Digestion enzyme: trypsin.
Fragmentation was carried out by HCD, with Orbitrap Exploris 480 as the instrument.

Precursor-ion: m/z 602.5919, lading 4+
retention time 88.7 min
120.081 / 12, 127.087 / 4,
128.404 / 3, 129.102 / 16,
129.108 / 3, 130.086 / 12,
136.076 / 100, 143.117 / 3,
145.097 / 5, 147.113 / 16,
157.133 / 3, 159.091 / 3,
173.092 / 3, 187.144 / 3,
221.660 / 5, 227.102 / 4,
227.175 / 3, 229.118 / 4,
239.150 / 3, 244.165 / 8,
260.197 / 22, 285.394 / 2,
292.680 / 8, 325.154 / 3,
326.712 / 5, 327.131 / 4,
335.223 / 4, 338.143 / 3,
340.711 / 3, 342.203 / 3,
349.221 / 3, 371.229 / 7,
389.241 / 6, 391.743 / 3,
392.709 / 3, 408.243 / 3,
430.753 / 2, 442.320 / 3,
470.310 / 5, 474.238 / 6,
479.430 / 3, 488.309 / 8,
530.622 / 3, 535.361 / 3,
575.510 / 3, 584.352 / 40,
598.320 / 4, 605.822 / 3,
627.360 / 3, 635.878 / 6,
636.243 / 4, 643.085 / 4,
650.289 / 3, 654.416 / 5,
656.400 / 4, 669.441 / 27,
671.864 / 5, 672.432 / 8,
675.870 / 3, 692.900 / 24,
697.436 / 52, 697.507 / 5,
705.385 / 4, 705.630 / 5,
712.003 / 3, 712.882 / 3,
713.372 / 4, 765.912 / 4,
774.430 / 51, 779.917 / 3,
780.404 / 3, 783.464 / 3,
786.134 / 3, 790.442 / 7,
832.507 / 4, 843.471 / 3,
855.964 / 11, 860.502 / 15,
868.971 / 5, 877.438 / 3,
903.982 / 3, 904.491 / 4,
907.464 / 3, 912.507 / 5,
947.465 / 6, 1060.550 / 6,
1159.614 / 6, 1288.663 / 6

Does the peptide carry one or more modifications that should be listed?
No modification to report.

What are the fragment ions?
120.08 → b(2)-NH3++
129.10 → y(1)-H2O
130.09 → y(1)-NH3
136.08 → immonium Y
147.11 → y(1)
229.12 → int VE
239.15 → b(2)-NH3
260.20 → y(2)
292.68 → b(5)++
340.71 → b(6)-NH3++
342.20 → int IVE
349.22 → b(6)++
371.23 → y(3)-H2O
389.24 → y(3)
391.74 → y(7)-H2O++
430.75 → b(7)++
470.31 → b(4)
488.31 → y(4)
584.35 → b(5)
627.36 → y(11)-NH3++
635.88 → y(11)++
654.42 → y(6)-H2O
669.44 → a(6)
672.43 → y(6)
692.90 → y(12)++
697.44 → b(6)
765.91 → y(13)-NH3++
774.43 → y(13)++
783.46 → y(7)-NH3
832.51 → a(7)
843.47 → b(7)-NH3
855.96 → y(14)++
860.50 → b(7)
903.98 → b(15)++
904.49 → b(15)++ 13C
912.51 → y(15)++

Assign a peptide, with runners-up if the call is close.
VRTINLYYNNRTVQAIVELK [99%]

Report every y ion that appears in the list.
y1, y2, y3, y4, y6, y11, y12, y13, y14 and y15.

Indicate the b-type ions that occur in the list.
b4, b5, b6, b7 and b15.

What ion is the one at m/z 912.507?
m/z 912.507 = y(15)++; the last 15 residues (LYYNNRTVQAIVELK), charge 2+.

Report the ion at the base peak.
The identity of the m/z 136.076 peak is immonium Y: the immonium ion of tyrosine.